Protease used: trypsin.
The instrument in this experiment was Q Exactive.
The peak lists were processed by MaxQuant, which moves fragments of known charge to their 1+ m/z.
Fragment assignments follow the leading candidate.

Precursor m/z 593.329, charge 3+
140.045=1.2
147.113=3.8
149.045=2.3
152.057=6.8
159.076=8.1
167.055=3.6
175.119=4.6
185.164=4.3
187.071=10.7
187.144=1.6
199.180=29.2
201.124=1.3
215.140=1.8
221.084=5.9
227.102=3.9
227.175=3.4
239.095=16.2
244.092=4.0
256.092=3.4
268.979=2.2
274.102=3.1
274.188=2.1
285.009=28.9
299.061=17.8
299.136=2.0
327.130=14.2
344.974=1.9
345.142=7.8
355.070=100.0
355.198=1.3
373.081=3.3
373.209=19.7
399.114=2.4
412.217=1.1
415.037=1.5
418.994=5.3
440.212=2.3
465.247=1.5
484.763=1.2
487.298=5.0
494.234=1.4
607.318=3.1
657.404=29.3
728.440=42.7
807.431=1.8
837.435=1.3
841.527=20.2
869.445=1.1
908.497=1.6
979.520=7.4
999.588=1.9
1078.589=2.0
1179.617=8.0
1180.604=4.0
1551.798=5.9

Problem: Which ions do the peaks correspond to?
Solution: 147.113 y1 +K, 373.209 y3 +PE, 837.435 y7, 979.520 y9 +AA, 1551.798 y15, 227.175 b2 +II, 1078.589 b11, 355.198 y3-H2O, 807.431 b16-H2O^2, 199.180 a2

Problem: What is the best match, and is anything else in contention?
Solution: IIGESVTVAAHDVIPEK (0.99)

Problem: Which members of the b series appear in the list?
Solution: b2 and b11.

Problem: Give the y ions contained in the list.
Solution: y1, y3, y7, y9 and y15.

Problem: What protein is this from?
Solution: Guanyl-specific ribonuclease pgl-3 (pgl-3, G5EBV6), residues 504 to 520.

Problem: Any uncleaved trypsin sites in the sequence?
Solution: There are none.